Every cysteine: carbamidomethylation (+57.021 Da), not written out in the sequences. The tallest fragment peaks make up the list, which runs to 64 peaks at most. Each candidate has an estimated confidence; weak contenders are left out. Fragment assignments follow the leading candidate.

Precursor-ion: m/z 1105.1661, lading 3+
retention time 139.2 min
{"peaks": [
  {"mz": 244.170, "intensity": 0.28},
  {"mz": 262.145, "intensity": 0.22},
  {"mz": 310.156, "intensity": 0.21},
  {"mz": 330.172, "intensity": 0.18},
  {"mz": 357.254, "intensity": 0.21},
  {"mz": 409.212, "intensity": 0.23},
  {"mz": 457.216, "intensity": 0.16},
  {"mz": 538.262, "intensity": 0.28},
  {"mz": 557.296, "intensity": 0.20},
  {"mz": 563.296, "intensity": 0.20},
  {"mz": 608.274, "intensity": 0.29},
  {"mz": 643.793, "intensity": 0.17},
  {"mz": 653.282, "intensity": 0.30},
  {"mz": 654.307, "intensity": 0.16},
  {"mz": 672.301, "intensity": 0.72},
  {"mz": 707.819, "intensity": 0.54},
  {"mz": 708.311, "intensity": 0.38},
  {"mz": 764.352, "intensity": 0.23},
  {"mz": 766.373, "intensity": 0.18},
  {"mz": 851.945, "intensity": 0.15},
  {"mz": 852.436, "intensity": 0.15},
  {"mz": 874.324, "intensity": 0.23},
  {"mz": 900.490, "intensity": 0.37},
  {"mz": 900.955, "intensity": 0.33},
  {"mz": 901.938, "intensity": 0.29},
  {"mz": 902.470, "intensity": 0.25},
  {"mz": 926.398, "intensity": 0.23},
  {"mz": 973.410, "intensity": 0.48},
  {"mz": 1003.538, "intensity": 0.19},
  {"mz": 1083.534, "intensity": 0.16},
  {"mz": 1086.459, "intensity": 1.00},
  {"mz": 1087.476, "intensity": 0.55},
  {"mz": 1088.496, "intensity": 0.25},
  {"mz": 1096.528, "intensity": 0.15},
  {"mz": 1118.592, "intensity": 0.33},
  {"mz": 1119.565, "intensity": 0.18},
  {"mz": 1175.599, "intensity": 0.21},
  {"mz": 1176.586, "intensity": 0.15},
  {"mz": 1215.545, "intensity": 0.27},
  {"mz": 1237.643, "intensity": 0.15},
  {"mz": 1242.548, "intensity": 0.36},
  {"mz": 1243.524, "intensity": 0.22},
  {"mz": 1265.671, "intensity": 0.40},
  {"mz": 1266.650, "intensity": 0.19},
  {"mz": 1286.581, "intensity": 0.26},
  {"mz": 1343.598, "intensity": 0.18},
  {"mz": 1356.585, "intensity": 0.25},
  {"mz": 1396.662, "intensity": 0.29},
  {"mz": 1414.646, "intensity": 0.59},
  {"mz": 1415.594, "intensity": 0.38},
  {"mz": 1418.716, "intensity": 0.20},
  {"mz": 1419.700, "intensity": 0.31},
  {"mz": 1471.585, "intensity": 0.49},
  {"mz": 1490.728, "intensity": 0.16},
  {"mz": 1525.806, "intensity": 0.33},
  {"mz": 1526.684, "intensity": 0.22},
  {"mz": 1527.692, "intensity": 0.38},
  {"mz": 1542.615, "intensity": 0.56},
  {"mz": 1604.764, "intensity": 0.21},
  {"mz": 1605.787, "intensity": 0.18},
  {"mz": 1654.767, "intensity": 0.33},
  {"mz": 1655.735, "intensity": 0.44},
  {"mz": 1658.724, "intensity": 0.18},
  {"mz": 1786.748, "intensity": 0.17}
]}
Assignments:
- 262.145: y2
- 409.212: y3
- 538.262: y4
- 653.282: y5
- 766.373: y6
- 926.398: y7
- 1356.585: y11
- 1471.585: y12
- 1542.615: y13
- 1655.735: y14
- 1786.748: y15
- 874.324: b7
- 973.410: b8
- 1086.459: b9
- 1215.545: b10
- 608.274: b10^2
- 1286.581: b11
- 643.793: b11^2
- 1343.598: b12
- 672.301: b12^2
- 1414.646: b13
- 707.819: b13^2
- 1527.692: b14
- 764.352: b14^2
- 1658.724: b15
- 1526.684: b27^2
Possible identities: {"DEESHEFVIEAGALMLADNGVCCIDEFDK": "near certain"}
Molecular formula: C140H213N35O52S3; Monoisotopic mass: 3312.4261 Da; Precursor error: +15.2 ppm; Bond coverage: 18 of 28; Measured neutral mass: 3312.476 Da; Stretches of unproven order: D1-F7, N19-C22, D28-K29

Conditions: Derived from Homo sapiens. Sample conditions: strain: HK-2; material: cells; treatment: sodium oxalate. Proteins were digested with trypsin. For these measurements the instrument was Q Exactive and fragmentation was done by HCD.